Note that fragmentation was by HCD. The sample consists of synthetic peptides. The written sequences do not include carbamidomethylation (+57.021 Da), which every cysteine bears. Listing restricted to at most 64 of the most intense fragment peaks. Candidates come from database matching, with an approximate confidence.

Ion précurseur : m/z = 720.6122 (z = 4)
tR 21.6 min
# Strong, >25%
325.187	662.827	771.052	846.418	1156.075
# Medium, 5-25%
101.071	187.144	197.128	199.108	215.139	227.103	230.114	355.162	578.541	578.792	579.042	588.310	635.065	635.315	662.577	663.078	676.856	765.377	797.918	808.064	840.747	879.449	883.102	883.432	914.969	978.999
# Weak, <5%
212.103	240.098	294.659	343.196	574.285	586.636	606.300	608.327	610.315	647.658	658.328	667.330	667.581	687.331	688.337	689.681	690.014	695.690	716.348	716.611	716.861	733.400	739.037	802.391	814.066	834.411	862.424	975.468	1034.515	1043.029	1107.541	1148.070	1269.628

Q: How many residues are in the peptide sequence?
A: 24 residues long.

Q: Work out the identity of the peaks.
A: imm Q 101.071; a2 187.144; b2-H2O 197.128; PT internal 199.108; TQ-H2O internal 212.103; b2 215.139; PE internal 227.103; TQ internal 230.114; y5++ 294.659; b3-H2O 325.187; b3 343.196; QPE internal 355.162; y14+++ 586.636; y5 588.310; y10++ 608.327; y15+++ 610.315; y21++++ 635.065; y21++++ M+1 635.315; y11++ 676.856; y17+++ 695.690; y12++ 733.400; y19+++ 771.052; y13++ 797.918; y20+++ 814.066; y21+++ 846.418; y14++ 879.449; y15++ 914.969; y16++ 978.999; y17-NH3++ 1034.515; y17++ 1043.029; y18++ 1107.541; y19++ 1156.075

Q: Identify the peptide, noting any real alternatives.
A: ITQPEPEQQAYELHQENKKPTSQR
Conf.: 0.99
Other candidates: none in contention